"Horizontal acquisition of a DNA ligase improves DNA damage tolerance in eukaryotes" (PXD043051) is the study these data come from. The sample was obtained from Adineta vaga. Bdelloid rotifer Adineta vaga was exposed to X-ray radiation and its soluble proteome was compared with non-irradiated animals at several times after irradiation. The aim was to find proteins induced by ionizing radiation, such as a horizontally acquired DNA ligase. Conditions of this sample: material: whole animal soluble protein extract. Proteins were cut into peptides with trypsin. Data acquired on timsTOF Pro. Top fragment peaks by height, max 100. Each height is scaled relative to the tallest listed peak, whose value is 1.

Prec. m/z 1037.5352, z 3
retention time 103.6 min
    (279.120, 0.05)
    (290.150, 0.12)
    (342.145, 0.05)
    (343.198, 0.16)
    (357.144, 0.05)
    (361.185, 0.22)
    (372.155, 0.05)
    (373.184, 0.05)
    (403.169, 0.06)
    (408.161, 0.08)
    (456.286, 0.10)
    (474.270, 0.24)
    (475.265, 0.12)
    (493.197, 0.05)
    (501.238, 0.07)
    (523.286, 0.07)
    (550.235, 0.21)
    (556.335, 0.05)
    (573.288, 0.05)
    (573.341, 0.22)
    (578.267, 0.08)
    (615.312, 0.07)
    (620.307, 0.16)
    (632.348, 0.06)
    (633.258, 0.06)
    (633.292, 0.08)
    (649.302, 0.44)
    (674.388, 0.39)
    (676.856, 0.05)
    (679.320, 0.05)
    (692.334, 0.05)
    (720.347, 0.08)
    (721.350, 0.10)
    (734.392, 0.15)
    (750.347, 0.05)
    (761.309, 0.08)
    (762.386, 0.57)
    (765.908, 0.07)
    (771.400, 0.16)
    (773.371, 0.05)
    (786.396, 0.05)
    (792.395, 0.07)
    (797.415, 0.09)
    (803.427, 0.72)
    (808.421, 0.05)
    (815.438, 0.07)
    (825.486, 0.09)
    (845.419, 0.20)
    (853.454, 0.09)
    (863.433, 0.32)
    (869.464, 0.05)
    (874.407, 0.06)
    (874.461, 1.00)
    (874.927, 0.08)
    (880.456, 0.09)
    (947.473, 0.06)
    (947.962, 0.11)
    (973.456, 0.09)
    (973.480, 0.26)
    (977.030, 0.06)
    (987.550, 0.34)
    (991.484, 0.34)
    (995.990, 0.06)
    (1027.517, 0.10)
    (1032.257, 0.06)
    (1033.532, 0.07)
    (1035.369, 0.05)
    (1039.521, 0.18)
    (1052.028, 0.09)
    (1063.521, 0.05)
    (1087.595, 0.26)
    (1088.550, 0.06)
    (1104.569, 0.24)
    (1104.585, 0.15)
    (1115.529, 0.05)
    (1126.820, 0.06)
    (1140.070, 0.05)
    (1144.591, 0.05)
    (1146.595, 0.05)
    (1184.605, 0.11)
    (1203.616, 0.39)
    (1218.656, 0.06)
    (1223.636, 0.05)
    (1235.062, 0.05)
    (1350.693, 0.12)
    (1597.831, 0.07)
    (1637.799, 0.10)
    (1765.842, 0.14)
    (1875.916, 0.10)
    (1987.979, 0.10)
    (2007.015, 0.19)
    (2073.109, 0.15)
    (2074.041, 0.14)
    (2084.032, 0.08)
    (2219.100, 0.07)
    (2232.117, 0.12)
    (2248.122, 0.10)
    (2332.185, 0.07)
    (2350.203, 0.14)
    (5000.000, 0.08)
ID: AAFMEVLTQILQQGTEFDTLAETVLADR
Reliability: 99%
Mods: none
Molecular formula: C137H220N34O46S
Calculated mass: 3109.5642 Da
Mass error: +6.3 ppm
Intensity explained: 59%
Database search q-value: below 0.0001
Peaks accounted for: 290.15 b_3 | 343.20 LTQ internal | 361.19 y_3 | 408.16 FME internal | 474.27 y_4 | 493.20 TEFD internal | 550.24 b_5 | 573.34 y_5 | 649.30 b_6 | 674.39 y_6 | 734.39 a_7 | 762.39 b_7 | 786.40 y_7-NH3 | 803.43 y_7 | 845.42 b_8-H2O | 863.43 b_8 | 874.46 y_8 | 874.93 y_16-NH3++ | 947.47 y_17++ | 973.48 b_9-H2O | 987.55 y_9 | 991.48 b_9 | 1052.03 y_19-NH3++ | 1104.57 b_10 | 1203.62 y_11 | 1350.69 y_12 | 1637.80 y_15 | 1765.84 y_16 | 1875.92 y_17-H2O | 2007.02 y_18 | 2219.10 b_20-H2O | 2248.12 y_20 | 2332.19 y_21-NH3